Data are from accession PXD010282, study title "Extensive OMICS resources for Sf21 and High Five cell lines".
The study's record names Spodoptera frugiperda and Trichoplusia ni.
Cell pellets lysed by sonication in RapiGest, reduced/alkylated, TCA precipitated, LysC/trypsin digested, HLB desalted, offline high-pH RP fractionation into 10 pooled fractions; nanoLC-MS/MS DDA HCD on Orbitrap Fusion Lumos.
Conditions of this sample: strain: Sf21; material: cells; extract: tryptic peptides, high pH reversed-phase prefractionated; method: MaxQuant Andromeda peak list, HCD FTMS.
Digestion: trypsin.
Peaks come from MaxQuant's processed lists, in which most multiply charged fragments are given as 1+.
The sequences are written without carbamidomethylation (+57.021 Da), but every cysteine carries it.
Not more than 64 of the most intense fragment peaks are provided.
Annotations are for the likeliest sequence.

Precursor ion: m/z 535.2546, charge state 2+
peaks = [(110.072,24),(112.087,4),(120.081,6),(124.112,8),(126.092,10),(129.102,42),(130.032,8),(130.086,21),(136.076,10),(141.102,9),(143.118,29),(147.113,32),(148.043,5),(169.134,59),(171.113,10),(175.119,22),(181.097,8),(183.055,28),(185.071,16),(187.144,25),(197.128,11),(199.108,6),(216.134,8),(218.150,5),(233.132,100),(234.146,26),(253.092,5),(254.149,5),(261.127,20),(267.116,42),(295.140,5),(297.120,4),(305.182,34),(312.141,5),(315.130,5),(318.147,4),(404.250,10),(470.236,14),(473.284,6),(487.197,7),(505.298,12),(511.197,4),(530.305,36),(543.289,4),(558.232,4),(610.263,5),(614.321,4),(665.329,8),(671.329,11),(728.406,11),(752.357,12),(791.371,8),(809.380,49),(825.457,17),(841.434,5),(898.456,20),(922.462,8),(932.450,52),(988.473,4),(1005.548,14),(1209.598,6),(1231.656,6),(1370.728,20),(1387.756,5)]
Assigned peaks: 147.113 (y1); 234.146 (y2); 305.182 (y3); 404.250 (y4); 505.298 (y5); 665.329 (y6); 752.357 (y7); 809.380 (y8); 922.462 (y9); 261.127 (b2); 318.147 (b3); 129.102 (y1-18); 130.086 (y1-17); 216.134 (y2-18); 791.371 (y8-18); 197.128 (b2-64); 254.149 (b3-64); 233.132 (a2)
Peptide: M[Oxidation]LGSCTVASK
Chance of being right: 99%
Molecular formula: C42H76N12O16S2
Precursor error: +0.3 ppm
Share of listed intensity explained: 40%
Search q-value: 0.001
Residues whose order the peaks leave open: none